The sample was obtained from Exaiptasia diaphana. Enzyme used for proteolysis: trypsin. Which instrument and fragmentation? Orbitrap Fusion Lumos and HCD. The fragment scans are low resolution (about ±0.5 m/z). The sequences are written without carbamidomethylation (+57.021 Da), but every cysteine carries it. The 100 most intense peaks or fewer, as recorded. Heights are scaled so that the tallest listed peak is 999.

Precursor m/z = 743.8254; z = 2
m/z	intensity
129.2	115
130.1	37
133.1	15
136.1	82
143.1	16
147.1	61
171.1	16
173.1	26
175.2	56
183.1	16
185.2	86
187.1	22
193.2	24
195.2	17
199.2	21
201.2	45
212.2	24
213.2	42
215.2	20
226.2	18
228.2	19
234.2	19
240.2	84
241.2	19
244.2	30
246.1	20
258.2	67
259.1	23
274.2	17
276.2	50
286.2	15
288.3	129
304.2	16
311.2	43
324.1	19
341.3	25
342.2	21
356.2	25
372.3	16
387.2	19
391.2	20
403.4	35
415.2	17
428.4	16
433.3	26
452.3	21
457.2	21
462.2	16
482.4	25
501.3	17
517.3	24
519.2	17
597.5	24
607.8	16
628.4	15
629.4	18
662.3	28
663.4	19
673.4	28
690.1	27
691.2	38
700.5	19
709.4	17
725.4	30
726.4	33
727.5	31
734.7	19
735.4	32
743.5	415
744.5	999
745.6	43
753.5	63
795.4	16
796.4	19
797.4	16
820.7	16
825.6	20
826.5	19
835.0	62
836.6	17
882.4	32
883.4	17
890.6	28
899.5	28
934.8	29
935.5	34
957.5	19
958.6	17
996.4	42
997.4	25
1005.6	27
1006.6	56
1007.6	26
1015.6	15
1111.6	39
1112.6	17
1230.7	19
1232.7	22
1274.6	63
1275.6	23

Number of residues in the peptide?
Residues: 12.

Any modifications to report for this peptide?
Modifications to report: none.

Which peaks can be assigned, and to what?
175.2 y1 +R
304.2 y2 +E
433.3 y3 +E
662.3 y5 +ND
882.4 y7 +GY
996.4 y8 +N
1111.6 y9 +D
1274.6 y10 +Y
213.2 b2 +IV
286.2 y2-H2O
415.2 y3-H2O
195.2 b2-H2O
185.2 a2
136.1 imm(Y)
883.4 y7 isotope
997.4 y8 isotope
1112.6 y9 isotope
1275.6 y10 isotope

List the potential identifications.
IVYDNGYNDEER
Est. probability: 0.99

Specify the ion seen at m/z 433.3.
The m/z 433.3 peak is y3, meaning the last 3 residues (EER), charge 1+.

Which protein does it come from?
Uncharacterized protein (A0A913WSE2), residues 62 to 73.

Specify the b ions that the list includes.
b2.